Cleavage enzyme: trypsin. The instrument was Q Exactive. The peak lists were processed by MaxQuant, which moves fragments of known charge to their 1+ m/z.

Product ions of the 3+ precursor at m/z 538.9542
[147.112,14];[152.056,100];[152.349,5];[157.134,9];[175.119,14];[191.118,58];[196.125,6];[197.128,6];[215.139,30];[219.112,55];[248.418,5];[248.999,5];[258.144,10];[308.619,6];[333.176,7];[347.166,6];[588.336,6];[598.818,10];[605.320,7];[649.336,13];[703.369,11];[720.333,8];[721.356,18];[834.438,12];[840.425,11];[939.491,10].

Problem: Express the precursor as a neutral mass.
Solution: The expression (m/z − 1.00728) × 3 evaluates to 1613.841 Da.

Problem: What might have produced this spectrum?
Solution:
1. FAVTTGVVHDAAIGEK: 0.99

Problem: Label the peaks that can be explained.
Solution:
* 191.12 = a2+
* 219.11 = b2+
* 147.11 = y1+
* 649.34 = y13++
* 840.43 = y8+
* 703.37 = y7+
* 939.49 = y9+
* 258.14 = y2-H2O+
* 598.82 = y12++
* 333.18 = y3+
* 588.34 = y6+